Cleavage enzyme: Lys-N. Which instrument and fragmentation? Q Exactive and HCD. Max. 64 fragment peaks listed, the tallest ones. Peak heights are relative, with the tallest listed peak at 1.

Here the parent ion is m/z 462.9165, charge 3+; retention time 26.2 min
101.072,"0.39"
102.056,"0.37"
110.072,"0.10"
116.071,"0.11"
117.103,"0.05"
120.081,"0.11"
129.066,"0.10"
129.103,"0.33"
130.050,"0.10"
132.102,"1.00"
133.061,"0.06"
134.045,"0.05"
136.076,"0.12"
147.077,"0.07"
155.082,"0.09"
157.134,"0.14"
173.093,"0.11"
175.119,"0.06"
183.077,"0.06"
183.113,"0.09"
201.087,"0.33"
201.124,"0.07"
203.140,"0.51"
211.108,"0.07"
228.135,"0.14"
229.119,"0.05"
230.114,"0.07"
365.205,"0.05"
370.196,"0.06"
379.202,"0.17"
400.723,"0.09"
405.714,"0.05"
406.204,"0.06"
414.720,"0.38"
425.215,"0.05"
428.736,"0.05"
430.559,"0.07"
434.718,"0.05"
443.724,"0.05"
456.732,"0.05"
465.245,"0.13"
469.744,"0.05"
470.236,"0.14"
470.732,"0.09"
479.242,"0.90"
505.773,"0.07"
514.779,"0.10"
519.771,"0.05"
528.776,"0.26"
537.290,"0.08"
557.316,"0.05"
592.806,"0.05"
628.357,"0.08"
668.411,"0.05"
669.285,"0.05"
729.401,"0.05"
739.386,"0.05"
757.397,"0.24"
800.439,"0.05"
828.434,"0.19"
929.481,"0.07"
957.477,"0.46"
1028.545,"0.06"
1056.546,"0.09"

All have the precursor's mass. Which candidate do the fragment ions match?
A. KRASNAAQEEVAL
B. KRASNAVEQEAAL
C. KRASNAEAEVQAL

Candidate C.

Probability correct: 99%
Matched peaks: y1 +L at 132.102, y2 +A at 203.140, b5 at 557.316, b6 +A at 628.357, b7 +E at 757.397, b7 2+ at 379.202, b8 +A at 828.434, b8 2+ at 414.720, b9 +E at 957.477, b9 2+ at 479.242, b10 +V at 1056.546, b10 2+ at 528.776, b11 2+ +Q at 592.806, b7-H2O at 739.386, b7-H2O 2+ at 370.196, b8-H2O 2+ at 405.714, b8-NH3 2+ at 406.204, b9-H2O 2+ at 470.236, b9-NH3 2+ at 470.732, b10-H2O 2+ at 519.771, a7 at 729.401, a8 at 800.439, a9 at 929.481, a10 at 1028.545, internal-AE-CO at 173.093, internal-AE-H2O at 183.077, internal-AE at 201.087, internal-EV-CO at 201.124, internal-EV-H2O at 211.108, internal-VQ at 228.135, internal-EV at 229.119, immonium Q at 101.072, immonium E at 102.056